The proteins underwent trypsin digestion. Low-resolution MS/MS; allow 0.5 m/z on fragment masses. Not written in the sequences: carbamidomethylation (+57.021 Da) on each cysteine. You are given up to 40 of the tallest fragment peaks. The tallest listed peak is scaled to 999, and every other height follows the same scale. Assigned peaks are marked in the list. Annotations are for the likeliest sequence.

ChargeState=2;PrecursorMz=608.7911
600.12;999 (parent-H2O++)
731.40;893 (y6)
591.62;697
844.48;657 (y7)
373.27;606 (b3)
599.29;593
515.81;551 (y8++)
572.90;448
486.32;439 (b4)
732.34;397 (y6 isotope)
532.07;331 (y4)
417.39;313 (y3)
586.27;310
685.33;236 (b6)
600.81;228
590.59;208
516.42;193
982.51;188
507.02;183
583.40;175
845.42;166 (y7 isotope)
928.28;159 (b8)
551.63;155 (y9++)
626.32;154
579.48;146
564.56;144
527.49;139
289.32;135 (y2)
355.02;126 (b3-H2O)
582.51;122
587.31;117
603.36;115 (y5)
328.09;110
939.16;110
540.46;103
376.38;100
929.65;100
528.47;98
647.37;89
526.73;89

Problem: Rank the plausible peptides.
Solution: DAWIQADQNR (very high, 99%)

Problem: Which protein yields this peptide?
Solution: Extracellular metalloproteinase (M408DRAFT_93800, A0A0C3BBV4), residues 573 to 582.

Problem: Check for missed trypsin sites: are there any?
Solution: Missed sites: 0.